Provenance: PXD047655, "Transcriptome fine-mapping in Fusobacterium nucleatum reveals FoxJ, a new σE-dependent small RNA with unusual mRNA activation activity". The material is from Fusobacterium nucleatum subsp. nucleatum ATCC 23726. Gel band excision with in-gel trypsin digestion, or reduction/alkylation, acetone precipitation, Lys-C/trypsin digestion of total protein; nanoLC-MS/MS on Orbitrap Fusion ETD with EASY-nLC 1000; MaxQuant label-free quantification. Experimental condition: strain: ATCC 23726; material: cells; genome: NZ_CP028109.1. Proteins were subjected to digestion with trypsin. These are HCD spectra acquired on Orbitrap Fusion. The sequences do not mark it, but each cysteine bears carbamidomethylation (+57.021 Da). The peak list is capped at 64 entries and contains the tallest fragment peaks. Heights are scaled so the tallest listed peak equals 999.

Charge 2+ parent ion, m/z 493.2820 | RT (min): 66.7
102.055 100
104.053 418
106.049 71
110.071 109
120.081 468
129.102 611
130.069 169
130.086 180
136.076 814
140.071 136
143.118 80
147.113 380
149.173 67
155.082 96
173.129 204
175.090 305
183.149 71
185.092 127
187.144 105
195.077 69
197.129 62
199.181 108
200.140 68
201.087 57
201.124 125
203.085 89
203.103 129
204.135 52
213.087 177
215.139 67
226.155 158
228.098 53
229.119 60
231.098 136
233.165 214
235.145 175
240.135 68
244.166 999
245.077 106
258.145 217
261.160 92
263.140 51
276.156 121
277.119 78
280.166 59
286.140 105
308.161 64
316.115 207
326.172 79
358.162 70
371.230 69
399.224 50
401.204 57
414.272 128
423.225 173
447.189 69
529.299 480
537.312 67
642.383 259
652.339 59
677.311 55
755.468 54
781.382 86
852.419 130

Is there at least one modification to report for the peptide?
Yes: deamidation on N5.

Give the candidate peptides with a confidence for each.
ETIIN[Deamidated]GLPK 0.99

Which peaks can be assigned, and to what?
102.06,a1
129.10,y1-H2O
130.09,y1-NH3
147.11,y1
203.10,a2
213.09,b2-H2O
226.16,y2-H2O
231.10,b2
244.17,y2
286.14,int. IN[Deamidated]G
326.17,b3-H2O
399.22,int. IIN[Deamidated]G
414.27,y4
529.30,y5
642.38,y6
755.47,y7

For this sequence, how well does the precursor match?
The calculated m/z comes out at 493.2819, for an error of +0.3 ppm.

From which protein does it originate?
ATPase AAA-type core domain-containing protein (HMPREF0397_1667, D5REN2), residues 72 to 80.